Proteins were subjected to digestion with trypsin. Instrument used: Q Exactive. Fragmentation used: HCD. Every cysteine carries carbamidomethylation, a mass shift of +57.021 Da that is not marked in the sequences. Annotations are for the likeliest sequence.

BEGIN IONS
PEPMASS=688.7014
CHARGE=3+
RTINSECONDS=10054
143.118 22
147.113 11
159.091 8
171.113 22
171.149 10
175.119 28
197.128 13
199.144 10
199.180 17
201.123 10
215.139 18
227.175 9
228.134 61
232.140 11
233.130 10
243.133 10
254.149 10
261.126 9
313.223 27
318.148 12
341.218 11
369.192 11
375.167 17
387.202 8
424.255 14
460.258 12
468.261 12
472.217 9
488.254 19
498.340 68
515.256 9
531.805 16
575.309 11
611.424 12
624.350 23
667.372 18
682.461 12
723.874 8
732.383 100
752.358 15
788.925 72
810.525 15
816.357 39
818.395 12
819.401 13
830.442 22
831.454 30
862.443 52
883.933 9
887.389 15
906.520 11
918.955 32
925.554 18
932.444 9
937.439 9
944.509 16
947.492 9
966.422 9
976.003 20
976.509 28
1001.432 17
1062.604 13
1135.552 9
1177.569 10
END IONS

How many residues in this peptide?
Its length is 19 residues.

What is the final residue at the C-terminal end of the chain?
Arginine [R].

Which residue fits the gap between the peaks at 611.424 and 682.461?
Measured gap 71.037 versus residue mass 71.037: a match to alanine (A).

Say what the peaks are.
175.119 (y1 +R), 498.340 (y4 +PLL), 611.424 (y5 +I), 682.461 (y6 +A), 810.525 (y7 +Q), 925.554 (y8 +D), 1062.604 (y9 +H), 531.805 (y9++), 624.350 (y11++ +GQ), 732.383 (y13++ +SE), 788.925 (y14++ +I), 862.443 (y15++ +M(+15.99)), 947.492 (y17++ +GL), 976.003 (y18++ +G), 171.113 (b2 +LG), 228.134 (b3 +G), 341.218 (b4 +L), 488.254 (b5 +M(+15.99)), 723.874 (y13-NH3++), 830.442 (y15-CH4SO++), 424.255 (b5-CH4SO), 143.118 (a2), 313.223 (a4), 460.258 (a5), 667.372 (prec-CH4SO+++), 199.180 (int LL-CO), 201.123 (int IS), 227.175 (int LL), 233.130 (int LM(+15.99)-CO), 261.126 (int LM(+15.99)), 318.148 (int GLM(+15.99)), 375.167 (int GGLM(+15.99)), 976.509 (y18++ isotope)

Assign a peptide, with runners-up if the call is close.
LGGLM(+15.99)ISEGQHDQAIPLLR (almost certain, 99%)